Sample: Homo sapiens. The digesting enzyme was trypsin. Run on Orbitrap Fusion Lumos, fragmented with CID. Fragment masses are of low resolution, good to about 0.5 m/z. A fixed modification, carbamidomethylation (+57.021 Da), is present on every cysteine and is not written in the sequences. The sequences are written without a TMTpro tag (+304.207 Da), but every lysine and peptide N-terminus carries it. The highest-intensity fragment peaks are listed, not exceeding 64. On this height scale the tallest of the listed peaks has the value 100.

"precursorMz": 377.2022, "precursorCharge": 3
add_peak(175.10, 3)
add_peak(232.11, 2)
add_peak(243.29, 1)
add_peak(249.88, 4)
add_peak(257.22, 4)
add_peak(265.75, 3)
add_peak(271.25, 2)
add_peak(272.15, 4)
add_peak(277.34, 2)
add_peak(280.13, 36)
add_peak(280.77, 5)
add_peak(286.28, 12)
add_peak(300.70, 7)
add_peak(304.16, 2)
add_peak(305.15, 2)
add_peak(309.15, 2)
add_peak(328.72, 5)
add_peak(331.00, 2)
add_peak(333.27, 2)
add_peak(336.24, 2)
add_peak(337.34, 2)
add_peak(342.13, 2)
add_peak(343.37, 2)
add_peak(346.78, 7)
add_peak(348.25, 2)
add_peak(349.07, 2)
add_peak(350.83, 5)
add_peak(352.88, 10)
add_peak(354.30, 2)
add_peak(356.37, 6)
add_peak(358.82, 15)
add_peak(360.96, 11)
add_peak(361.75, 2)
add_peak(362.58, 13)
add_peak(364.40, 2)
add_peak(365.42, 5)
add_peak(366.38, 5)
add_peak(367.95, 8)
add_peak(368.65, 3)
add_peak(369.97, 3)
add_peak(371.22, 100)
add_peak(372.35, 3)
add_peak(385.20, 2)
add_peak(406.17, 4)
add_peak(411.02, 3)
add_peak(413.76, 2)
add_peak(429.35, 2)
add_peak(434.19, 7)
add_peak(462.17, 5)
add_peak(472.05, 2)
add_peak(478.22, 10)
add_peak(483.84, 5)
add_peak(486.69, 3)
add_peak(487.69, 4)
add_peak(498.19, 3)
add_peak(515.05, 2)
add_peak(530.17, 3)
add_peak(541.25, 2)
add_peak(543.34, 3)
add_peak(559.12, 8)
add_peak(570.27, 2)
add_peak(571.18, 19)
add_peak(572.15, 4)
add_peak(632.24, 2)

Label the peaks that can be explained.
y1 (175.10); y3 (360.96); y4 (498.19); y6^2 (362.58); b1 (406.17); b6^2 (478.22); precursor-H2O^3 (371.22)

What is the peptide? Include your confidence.
TPEHEGR
ID confidence: high

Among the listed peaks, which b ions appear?
b1 and b6.